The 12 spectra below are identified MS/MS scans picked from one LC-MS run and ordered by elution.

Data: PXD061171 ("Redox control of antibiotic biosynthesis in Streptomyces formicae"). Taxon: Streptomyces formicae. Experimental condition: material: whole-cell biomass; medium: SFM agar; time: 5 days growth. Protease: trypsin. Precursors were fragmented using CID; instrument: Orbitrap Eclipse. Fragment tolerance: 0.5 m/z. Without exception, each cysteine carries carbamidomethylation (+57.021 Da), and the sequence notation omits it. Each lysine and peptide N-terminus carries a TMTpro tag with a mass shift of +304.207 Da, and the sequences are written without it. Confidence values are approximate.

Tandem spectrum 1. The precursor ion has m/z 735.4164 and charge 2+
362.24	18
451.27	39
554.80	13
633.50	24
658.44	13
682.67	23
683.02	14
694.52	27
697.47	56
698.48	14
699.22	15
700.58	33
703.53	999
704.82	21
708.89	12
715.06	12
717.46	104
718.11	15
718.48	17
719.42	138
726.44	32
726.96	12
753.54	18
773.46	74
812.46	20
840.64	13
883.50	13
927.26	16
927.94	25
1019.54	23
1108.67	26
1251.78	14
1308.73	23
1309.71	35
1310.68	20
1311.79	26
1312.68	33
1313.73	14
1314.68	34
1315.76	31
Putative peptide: GPQADM[+15.9949]VK
Conf.: 90%
PTMs: oxidation on M6
Chemical formula: C51[13C]14H110N12[15N]4O19S
Bonds covered: 4 of 7
Protein's organism: Streptomyces formicae
Explained peaks: {"773.46": "b5", "697.47": "y3", "451.27": "y1", "726.44": "precursor-H2O^2", "1108.67": "y7", "1019.54": "b7", "362.24": "b1", "698.48": "y3 13C", "658.44": "b4"}

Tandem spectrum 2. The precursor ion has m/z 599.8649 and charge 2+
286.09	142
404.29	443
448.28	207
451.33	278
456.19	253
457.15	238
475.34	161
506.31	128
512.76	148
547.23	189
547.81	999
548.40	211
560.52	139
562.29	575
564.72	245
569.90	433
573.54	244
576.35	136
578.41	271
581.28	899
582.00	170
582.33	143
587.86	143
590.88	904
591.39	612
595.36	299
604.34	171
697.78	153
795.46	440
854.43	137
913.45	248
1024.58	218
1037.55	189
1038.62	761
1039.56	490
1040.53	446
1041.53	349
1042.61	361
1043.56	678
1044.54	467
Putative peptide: VAELHGIR
Conf.: 99%
PTMs: only the fixed ones
Chemical formula: C47[13C]7H92N14[15N]2O14
Bonds covered: 5 of 7
Protein's organism: Streptomyces formicae
Explained peaks: {"590.88": "precursor-H2O^2", "404.29": "b1", "795.46": "y7", "595.36": "y5", "578.41": "y5-NH3", "1024.58": "b7", "604.34": "b3", "475.34": "b2", "512.76": "b7^2", "854.43": "b5", "576.35": "a3"}

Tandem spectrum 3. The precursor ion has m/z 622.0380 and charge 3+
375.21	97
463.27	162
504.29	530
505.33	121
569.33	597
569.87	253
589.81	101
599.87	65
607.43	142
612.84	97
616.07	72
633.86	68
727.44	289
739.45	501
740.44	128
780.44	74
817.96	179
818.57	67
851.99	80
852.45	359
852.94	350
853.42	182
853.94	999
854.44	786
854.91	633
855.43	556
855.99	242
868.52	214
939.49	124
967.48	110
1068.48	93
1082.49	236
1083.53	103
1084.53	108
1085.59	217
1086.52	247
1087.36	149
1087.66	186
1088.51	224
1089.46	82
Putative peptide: SKTPDEFK
Conf.: 90%
PTMs: only the fixed ones
Chemical formula: C66[13C]21H141N13[15N]6O24
Bonds covered: 3 of 7
Protein's organism: Streptomyces formicae
Explained peaks: {"569.33": "b5^2", "727.44": "y3", "463.27": "b3^2", "939.49": "y5", "616.07": "precursor-H2O^3", "633.86": "b6^2"}

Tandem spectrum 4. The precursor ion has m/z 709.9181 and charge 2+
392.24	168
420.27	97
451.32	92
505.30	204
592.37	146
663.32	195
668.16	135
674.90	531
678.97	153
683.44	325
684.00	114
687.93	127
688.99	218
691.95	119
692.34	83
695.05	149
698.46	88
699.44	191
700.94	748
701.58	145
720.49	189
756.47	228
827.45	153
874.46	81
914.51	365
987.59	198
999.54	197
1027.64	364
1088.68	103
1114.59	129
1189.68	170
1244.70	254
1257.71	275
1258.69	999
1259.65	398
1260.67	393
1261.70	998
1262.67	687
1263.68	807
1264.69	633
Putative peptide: SLSAGPGLTGVR
Conf.: 99%
PTMs: only the fixed ones
Chemical formula: C55[13C]7H108N16[15N]2O19
Bonds covered: 9 of 11
Protein's organism: Streptomyces formicae
Explained peaks: {"700.94": "precursor-H2O^2", "914.51": "y10", "1027.64": "y11", "1244.70": "b11", "756.47": "y8", "505.30": "b2", "987.59": "b8", "663.32": "b4", "699.44": "y7", "720.49": "b5", "392.24": "b1", "827.45": "y9", "592.37": "b3", "1088.68": "b9", "692.34": "a5", "874.46": "b7"}

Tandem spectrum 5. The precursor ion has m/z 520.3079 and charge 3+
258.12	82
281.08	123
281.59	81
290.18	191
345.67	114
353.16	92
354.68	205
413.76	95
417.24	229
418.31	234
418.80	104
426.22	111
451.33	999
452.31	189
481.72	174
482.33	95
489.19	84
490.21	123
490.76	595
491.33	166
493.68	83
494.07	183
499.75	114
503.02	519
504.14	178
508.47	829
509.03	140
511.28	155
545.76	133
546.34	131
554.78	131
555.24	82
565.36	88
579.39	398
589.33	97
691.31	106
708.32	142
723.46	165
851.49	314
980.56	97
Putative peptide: IFGTQEQK
Conf.: 99%
PTMs: only the fixed ones
Chemical formula: C58[13C]14H117N13[15N]4O20
Bonds covered: 6 of 7
Explained peaks: {"451.33": "y1", "490.76": "b6^2", "579.39": "y2", "851.49": "b5", "418.31": "b1", "417.24": "b5-H2O^2", "354.68": "y3^2", "290.18": "y2^2", "452.31": "y1 13C", "723.46": "b4", "708.32": "y3", "545.76": "b7-H2O^2", "554.78": "b7^2", "426.22": "b5^2", "418.80": "y4^2", "980.56": "b6", "565.36": "b2"}

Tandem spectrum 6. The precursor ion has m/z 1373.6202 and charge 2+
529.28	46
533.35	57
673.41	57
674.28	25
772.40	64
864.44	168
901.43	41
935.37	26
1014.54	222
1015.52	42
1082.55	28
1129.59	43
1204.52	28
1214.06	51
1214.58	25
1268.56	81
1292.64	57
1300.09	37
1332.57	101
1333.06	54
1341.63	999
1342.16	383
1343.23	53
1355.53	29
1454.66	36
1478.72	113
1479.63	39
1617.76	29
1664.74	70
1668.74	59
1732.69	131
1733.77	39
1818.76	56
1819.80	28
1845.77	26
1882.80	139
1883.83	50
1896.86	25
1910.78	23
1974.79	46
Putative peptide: LDESDAM[+15.9949]GEGEYDLEVGSPGAER
Conf.: 99%
PTMs: oxidation on M7
Chemical formula: C107[13C]7H177N27[15N]2O47S
Bonds covered: 12 of 22
Protein's organism: Streptomyces formicae
Explained peaks: {"1014.54": "y10", "864.44": "b5", "1882.80": "y18", "1732.69": "b13", "1478.72": "y14", "1268.56": "b9", "1664.74": "y16", "772.40": "y8", "533.35": "b2", "1292.64": "y12", "673.41": "y7", "1883.83": "y18 13C", "529.28": "y5", "1974.79": "b15", "1129.59": "y11", "1015.52": "y10 13C", "901.43": "y9", "1479.63": "y14 13C", "1733.77": "b13 13C", "1454.66": "b11", "1617.76": "b12", "1082.55": "b7", "1845.77": "b14", "935.37": "b6", "674.28": "y7 13C"}

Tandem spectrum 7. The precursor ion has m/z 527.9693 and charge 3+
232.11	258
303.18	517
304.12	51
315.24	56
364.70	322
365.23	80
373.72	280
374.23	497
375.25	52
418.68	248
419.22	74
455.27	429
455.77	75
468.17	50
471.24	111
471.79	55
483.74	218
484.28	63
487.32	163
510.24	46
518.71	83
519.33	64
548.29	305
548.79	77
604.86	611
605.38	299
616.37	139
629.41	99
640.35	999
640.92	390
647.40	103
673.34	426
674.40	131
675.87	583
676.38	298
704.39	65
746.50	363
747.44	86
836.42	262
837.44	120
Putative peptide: GLATVYGELAAGR
Conf.: 99%
PTMs: only the fixed ones
Chemical formula: C64[13C]7H117N17[15N]2O21
Bonds covered: 10 of 12
Protein's organism: Streptomyces formicae
Explained peaks: {"640.35": "b10^2", "604.86": "b9^2", "675.87": "b11^2", "303.18": "y3", "374.23": "y4", "455.27": "b6^2", "673.34": "y7", "746.50": "b5", "548.29": "b8^2", "373.72": "b5^2", "836.42": "y8", "232.11": "y2", "418.68": "y8^2", "483.74": "b7^2", "487.32": "y5", "616.37": "y6", "674.40": "y7 13C", "837.44": "y8 13C", "647.40": "b4", "629.41": "b4-H2O", "747.44": "b5 13C", "518.71": "y10^2", "704.39": "b12^2", "375.25": "y4 13C", "468.17": "y9^2"}

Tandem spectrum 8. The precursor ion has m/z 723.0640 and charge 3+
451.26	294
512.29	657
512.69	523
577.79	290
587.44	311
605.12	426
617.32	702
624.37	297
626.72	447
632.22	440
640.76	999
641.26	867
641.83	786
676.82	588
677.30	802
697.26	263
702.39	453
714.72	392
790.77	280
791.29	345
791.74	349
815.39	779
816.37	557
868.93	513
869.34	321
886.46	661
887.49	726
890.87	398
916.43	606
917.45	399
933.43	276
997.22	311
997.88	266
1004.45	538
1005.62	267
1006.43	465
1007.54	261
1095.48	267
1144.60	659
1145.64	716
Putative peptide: GALALADLDHAVEQAAAAR
Conf.: 90%
PTMs: only the fixed ones
Chemical formula: C87[13C]7H156N26[15N]2O30
Bonds covered: 8 of 18
Protein's organism: Streptomyces formicae
Explained peaks: {"641.26": "b10^2", "677.30": "b11^2", "815.39": "y8", "617.32": "b4", "886.46": "y9", "1144.60": "b9", "512.29": "y10^2", "916.43": "b7", "626.72": "y12^2", "917.45": "b7 13C", "890.87": "b15^2", "791.29": "b13^2", "997.22": "b18^2"}

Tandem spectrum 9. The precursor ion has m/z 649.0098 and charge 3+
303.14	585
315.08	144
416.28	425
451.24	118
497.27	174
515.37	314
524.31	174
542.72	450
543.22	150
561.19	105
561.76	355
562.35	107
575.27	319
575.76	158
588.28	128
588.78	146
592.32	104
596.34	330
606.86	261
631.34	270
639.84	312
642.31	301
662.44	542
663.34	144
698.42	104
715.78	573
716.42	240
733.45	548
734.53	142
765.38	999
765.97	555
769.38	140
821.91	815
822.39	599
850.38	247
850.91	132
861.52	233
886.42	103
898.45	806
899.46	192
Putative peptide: YTEAEWQAFVLGAR
Conf.: 99%
PTMs: only the fixed ones
Chemical formula: C84[13C]7H134N20[15N]2O25
Bonds covered: 11 of 13
Protein's organism: Streptomyces formicae
Explained peaks: {"765.38": "b10^2", "821.91": "b11^2", "898.45": "b5", "303.14": "y3", "715.78": "b9^2", "733.45": "y7", "662.44": "y6", "416.28": "y4", "515.37": "y5", "642.31": "b8^2", "606.86": "b7^2", "850.38": "b12^2", "861.52": "y8", "899.46": "b5 13C", "524.31": "y9^2", "497.27": "y5-H2O", "588.78": "y10^2", "663.34": "y6 13C", "734.53": "y7 13C", "769.38": "b4", "698.42": "b3", "886.42": "b13^2"}

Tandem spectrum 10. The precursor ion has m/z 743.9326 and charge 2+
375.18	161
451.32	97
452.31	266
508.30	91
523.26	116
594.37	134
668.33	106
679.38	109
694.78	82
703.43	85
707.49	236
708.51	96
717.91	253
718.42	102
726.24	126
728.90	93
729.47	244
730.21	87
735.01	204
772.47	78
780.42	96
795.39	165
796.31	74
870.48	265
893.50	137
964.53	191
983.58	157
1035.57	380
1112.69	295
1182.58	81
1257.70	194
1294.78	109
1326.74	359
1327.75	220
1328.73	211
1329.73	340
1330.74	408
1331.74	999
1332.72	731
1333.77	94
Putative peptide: FAALYLESLR
Conf.: 99%
PTMs: only the fixed ones
Chemical formula: C64[13C]7H112N14[15N]2O18
Bonds covered: 7 of 9
Protein's organism: Streptomyces formicae
Explained peaks: {"1035.57": "y9", "1112.69": "b7", "452.31": "b1", "870.48": "b5", "707.49": "b4", "735.01": "precursor-H2O^2", "964.53": "y8", "375.18": "y3", "983.58": "b6", "893.50": "y7", "594.37": "b3", "523.26": "b2", "1294.78": "b9-H2O", "679.38": "a4", "708.51": "b4 13C", "780.42": "y6"}

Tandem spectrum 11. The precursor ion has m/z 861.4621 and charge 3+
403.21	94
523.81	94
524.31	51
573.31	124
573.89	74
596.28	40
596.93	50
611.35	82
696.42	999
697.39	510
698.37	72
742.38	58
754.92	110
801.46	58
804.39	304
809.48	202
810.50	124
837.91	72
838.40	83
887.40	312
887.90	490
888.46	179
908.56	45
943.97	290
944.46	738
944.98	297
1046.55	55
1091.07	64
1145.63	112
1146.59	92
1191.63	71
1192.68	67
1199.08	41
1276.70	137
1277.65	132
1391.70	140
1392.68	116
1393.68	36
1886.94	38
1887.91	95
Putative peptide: DIAEEIAVMDPDAVLPPVVER
Conf.: 90%
PTMs: only the fixed ones
Chemical formula: C108[13C]7H189N25[15N]2O37S
Bonds covered: 9 of 20
Protein's organism: Streptomyces formicae
Explained peaks: {"696.42": "y6", "944.46": "b15^2", "697.39": "y6 13C", "887.90": "b14^2", "804.39": "y15^2", "809.48": "y7", "1391.70": "b10", "1276.70": "b9", "1277.65": "b9 13C", "573.31": "b8^2", "810.50": "y7 13C", "1392.68": "b10 13C", "1145.63": "b8", "403.21": "y3", "523.81": "b7^2", "1146.59": "b8 13C", "838.40": "b13^2", "1191.63": "y11", "1192.68": "y11 13C", "1091.07": "b18^2", "1046.55": "b7", "908.56": "y8", "596.28": "y11^2", "1886.94": "b15"}

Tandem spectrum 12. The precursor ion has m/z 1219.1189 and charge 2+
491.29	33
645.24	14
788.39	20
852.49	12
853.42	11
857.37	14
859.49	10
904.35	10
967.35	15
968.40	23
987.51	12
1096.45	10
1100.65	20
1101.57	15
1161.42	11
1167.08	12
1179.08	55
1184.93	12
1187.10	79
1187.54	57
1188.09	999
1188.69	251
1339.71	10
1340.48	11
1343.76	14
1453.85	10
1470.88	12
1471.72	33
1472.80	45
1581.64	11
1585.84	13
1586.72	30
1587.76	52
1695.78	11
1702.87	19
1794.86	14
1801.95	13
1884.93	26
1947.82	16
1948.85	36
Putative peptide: ADM[+15.9949]VDDEEILELVELEVR
Conf.: 90%
PTMs: oxidation on M3
Chemical formula: C98[13C]7H174N22[15N]2O39S
Bonds covered: 2 of 17
Protein's organism: Streptomyces formicae
Explained peaks: {"491.29": "b2", "968.40": "y8-H2O", "645.24": "y5"}